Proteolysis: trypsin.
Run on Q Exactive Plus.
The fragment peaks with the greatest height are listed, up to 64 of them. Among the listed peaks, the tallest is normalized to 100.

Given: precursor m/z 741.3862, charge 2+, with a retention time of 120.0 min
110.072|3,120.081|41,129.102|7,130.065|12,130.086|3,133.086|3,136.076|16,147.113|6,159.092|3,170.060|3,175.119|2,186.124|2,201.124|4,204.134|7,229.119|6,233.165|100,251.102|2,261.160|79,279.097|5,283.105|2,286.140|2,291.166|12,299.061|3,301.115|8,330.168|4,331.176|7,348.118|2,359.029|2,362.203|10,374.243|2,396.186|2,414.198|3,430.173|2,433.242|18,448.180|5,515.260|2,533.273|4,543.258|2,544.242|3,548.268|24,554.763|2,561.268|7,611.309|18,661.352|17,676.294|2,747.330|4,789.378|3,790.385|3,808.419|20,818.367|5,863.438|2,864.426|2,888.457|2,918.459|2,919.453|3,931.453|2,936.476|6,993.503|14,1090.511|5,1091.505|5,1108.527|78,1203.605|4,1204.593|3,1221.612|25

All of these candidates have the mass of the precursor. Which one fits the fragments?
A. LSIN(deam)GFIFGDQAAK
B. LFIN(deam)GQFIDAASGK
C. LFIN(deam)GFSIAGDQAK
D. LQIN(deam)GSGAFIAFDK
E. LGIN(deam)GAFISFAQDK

B fits best. b and y ions with a match: 2 for A, 17 for B, 9 for C, 1 for D and 2 for E.

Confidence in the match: 99%
Labelled peaks:
  120.08 imm(F)
  129.10 y1-H2O
  130.09 y1-NH3
  147.11 y1
  186.12 y2-H2O
  201.12 int(IN(deam)-CO)
  204.13 y2
  229.12 int(IN(deam))
  233.17 a2
  261.16 b2
  286.14 int(IN(deam)G)
  291.17 y3
  301.12 int(N(deam)GQ)
  331.18 y7 2+
  362.20 y4
  374.24 b3
  414.20 int(IN(deam)GQ)
  433.24 y5
  448.18 int(N(deam)GQF)
  548.27 y6
  554.76 y11 2+
  611.31 y12 2+
  661.35 y7
  808.42 y8
  919.45 y9-NH3
  936.48 y9
  993.50 y10
  1090.51 y11-H2O
  1091.51 y11-NH3
  1108.53 y11
  1203.61 y12-H2O
  1204.59 y12-NH3
  1221.61 y12